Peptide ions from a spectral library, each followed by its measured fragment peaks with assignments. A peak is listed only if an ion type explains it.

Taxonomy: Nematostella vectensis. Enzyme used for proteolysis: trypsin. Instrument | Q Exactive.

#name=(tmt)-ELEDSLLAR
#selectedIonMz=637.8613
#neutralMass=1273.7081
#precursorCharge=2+
peak_mz | rel_int | assignment
112.0866 | 126 | imm R-NH3
157.1326 | 40 | int(LA-CO)
158.0916 | 233 | y1-NH3
175.1181 | 999 | y1
185.1272 | 53 | int(LA)
201.1222 | 38 | int(SL)
229.1284 | 206 | y2-NH3
230.1690 | 982 | cleaved tag
246.1547 | 94 | y2
331.2159 | 174 | a1
342.2119 | 120 | y3-NH3
359.2110 | 327 | b1
359.2376 | 62 | y3
444.2990 | 49 | a2
472.2942 | 79 | b2
472.3234 | 44 | y4
559.3535 | 813 | y5
573.3406 | 35 | a3
601.3360 | 129 | b3
628.8525 | 112 | precursor-H2O 2+
657.3555 | 33 | y6-NH3
674.3811 | 132 | y6
716.3629 | 591 | b4
775.3964 | 37 | a5
785.3817 | 165 | b5-H2O
803.3928 | 557 | b5
888.4830 | 135 | a6
898.4673 | 94 | b6-H2O
916.4808 | 649 | b6
1029.5613 | 206 | b7
1100.5996 | 69 | b8
//
Reliability: confident, 99%